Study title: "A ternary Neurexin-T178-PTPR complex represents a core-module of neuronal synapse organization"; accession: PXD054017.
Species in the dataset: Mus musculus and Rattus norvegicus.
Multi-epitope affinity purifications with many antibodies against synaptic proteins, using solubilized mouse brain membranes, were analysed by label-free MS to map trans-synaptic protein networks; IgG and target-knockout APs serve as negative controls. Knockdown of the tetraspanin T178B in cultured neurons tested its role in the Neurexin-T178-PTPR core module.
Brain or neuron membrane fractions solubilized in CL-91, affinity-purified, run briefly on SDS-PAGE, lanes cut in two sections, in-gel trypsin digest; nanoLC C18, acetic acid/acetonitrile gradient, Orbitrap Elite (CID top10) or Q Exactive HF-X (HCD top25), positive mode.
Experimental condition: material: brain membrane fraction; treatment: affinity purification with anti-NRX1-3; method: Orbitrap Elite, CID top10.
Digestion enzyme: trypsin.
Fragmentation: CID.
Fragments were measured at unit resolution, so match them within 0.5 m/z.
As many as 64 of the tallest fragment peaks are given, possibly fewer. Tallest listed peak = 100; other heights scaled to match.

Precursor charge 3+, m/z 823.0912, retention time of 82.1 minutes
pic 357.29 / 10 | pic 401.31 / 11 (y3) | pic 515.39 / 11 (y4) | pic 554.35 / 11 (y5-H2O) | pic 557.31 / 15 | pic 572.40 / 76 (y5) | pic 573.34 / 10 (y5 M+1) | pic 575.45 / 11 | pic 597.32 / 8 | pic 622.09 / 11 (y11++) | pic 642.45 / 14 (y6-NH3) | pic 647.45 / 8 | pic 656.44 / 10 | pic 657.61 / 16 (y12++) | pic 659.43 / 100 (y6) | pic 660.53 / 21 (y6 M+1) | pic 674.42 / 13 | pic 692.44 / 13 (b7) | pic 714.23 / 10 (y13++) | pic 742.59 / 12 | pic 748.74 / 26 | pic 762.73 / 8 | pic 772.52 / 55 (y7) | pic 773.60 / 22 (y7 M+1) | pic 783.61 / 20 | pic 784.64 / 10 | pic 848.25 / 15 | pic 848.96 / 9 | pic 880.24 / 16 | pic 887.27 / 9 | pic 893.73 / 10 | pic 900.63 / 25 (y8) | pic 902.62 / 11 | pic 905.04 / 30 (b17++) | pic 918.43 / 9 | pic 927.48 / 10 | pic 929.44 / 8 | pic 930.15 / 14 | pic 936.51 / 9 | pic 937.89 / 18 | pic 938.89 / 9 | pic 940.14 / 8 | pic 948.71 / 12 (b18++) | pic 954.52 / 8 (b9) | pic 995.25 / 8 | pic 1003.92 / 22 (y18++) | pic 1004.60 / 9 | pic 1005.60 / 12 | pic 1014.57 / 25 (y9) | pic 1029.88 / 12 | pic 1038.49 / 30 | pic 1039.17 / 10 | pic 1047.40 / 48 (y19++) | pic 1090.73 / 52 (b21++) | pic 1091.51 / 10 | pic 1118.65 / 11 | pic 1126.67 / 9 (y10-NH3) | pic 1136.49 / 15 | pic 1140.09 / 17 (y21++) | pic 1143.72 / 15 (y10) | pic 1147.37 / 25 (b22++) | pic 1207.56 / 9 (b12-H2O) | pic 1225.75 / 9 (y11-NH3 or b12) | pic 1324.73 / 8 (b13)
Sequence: STSVSMVDFSIAVENQLSGNLLR
Assignment confidence: 0.99
Elemental formula: C105H175N29O37S
Bonds covered: 18 of 22
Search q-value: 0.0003
Neutral mass: 2466.252 Da
Order not fixed by the main ion series: S1-T2, S3-V4, M6-V7, D8-F9